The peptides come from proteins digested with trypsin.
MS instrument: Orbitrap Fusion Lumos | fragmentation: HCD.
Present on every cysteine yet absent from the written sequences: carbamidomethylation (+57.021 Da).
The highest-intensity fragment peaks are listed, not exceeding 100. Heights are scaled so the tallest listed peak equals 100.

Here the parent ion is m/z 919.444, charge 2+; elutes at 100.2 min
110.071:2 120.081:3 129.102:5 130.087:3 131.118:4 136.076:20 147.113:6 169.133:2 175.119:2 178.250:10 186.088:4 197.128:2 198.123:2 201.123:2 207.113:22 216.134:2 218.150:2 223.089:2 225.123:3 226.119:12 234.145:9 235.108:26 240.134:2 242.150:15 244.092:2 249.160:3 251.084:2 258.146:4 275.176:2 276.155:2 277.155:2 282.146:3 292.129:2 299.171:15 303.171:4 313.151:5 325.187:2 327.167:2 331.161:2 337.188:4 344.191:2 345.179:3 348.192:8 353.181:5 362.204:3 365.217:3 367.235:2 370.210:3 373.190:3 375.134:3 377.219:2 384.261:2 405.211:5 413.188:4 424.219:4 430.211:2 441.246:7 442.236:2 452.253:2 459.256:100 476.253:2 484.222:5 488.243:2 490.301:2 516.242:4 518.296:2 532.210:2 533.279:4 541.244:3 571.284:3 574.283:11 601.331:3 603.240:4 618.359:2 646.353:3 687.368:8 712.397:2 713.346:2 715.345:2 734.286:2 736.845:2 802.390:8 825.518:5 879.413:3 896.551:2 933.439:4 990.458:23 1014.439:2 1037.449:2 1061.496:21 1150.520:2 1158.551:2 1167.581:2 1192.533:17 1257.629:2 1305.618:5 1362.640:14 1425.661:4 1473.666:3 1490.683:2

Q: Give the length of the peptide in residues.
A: Peptide length = 17 residues.

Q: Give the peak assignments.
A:
y1	147.11
y2	234.15
y3	362.20
y4	459.26
y5	574.28
y6	687.37
y7	802.39
y8	933.44
y9	990.46
y10	1061.50
y11	1192.53
y12	1305.62
y13	1362.64
b2	235.11
b3	348.19
b4	476.25
b6	646.35
y1-H2O	129.10
y1-NH3	130.09
y2-H2O	216.13
y3-H2O	344.19
y3-NH3	345.18
y4-H2O	441.25
y14-NH3	1473.67
y14-H2O++	736.85
b5-NH3	516.24
a2	207.11
a6	618.36
internal QG	186.09
internal PQ-CO	198.12
internal PQ	226.12
internal LQ	242.15
internal YL-CO	249.16
internal YL	277.16
internal LQG	299.17
internal PQS	313.15
internal GLMA	373.19
internal AGMD	375.13
internal YLQ	405.21
internal QGLM	430.21
immonium Y	136.08

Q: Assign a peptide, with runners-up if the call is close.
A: AYLQGLMAGMDLDPQSK
Certainty: 99%

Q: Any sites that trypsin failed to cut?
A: It has none.

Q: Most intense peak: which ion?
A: The identity of the m/z 459.256 peak is y4: the last 4 residues (PQSK), charge 1+.

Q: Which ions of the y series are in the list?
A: y1, y2, y3, y4, y5, y6, y7, y8, y9, y10, y11, y12 and y13.

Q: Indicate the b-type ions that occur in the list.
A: b2, b3, b4 and b6.